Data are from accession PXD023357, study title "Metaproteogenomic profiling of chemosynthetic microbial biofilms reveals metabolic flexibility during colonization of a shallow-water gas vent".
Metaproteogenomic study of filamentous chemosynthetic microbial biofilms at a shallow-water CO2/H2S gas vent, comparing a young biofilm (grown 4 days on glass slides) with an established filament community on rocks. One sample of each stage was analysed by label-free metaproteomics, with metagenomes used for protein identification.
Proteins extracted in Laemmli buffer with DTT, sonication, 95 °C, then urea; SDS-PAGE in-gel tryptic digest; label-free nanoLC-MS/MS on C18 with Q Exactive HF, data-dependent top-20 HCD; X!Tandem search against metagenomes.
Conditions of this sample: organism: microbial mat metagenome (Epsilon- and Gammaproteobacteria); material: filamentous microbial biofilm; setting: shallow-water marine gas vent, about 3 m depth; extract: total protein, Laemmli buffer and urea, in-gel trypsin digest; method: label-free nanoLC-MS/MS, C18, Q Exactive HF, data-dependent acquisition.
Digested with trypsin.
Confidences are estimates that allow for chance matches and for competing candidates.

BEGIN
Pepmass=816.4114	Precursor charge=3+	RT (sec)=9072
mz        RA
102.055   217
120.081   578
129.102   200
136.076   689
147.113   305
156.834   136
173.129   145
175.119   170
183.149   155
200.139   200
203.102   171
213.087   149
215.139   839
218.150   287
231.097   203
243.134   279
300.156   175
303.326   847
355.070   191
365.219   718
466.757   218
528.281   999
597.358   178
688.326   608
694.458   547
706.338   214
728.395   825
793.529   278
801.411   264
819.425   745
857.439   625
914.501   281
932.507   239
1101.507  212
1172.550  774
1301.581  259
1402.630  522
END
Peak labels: 102.055 = imm E; 120.081 = imm F; 129.102 = y1-H2O; 136.076 = imm Y; 147.113 = y1; 200.139 = y2-H2O; 203.102 = TE-CO internal; 213.087 = TE-H2O internal; 215.139 = a2; 218.150 = y2; 231.097 = TE internal; 243.134 = b2; 300.156 = b3; 365.219 = y3; 528.281 = y4; 688.326 = b7-H2O; 706.338 = b7; 728.395 = y6; 801.411 = b8-H2O; 819.425 = b8; 857.439 = y7; 914.501 = b9-H2O; 932.507 = b9; 1101.507 = y9; 1172.550 = y10; 1301.581 = y11; 1402.630 = y12
Leading candidate: LEGAYATLLITEADEESIYFAK
Probability: 0.99
Modifications: none
Formula: C112H171N23O38
Explained intensity: 80%
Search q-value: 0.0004
Order not fixed by the main ion series: L1-E2, A4-T7, D14-E15, S17-I18